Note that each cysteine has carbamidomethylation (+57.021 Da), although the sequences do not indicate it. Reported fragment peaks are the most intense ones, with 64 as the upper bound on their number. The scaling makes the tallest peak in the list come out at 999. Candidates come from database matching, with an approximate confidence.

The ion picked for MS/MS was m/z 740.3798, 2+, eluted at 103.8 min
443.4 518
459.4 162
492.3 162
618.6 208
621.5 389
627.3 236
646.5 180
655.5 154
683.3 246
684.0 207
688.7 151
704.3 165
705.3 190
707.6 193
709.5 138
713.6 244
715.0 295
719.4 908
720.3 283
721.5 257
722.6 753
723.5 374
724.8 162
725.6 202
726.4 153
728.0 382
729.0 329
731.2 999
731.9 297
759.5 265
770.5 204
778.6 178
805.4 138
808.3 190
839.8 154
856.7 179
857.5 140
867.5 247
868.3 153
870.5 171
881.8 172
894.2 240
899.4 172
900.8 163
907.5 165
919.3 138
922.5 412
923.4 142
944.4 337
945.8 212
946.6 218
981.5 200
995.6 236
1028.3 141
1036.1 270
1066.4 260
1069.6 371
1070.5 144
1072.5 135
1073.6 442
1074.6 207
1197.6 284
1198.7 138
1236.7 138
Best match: NPAQFYLQEIEK 0.98
Calculated monoisotopic mass: 1478.7405 Da
Precursor mass error: +3.0 ppm
Bonds covered: 5 of 11
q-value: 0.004
Precursor neutral mass: 1478.745 Da
Marked peaks:
443.4 518 none
459.4 162 none
492.3 162 none
618.6 208 none
621.5 389 none
627.3 236 none
646.5 180 none
655.5 154 none
683.3 246 y11^2
684.0 207 none
688.7 151 none
704.3 165 b6-NH3
705.3 190 none
707.6 193 none
709.5 138 none
713.6 244 none
715.0 295 none
719.4 908 none
720.3 283 none
721.5 257 none
722.6 753 none
723.5 374 none
724.8 162 none
725.6 202 none
726.4 153 none
728.0 382 none
729.0 329 none
731.2 999 precursor-H2O^2
731.9 297 none
759.5 265 y6
770.5 204 none
778.6 178 none
805.4 138 none
808.3 190 none
839.8 154 none
856.7 179 none
857.5 140 none
867.5 247 none
868.3 153 none
870.5 171 none
881.8 172 none
894.2 240 none
899.4 172 none
900.8 163 none
907.5 165 none
919.3 138 none
922.5 412 y7
923.4 142 y7 M+1
944.4 337 b8-H2O
945.8 212 none
946.6 218 none
981.5 200 none
995.6 236 none
1028.3 141 none
1036.1 270 none
1066.4 260 none
1069.6 371 y8
1070.5 144 y8 M+1
1072.5 135 none
1073.6 442 b9-H2O
1074.6 207 b9-H2O M+1
1197.6 284 y9
1198.7 138 y9 M+1
1236.7 138 none

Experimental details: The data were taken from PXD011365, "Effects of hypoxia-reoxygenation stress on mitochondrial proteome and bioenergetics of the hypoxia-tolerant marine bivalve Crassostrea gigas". Sample species: Magallana gigas. Conditions of this sample: material: gill mitochondria; extract: phosphoprotein-enriched mitochondrial proteins. For digestion, trypsin was used. Tandem mass spectra were obtained by CID. Expect fragment mass errors of up to 0.5 m/z.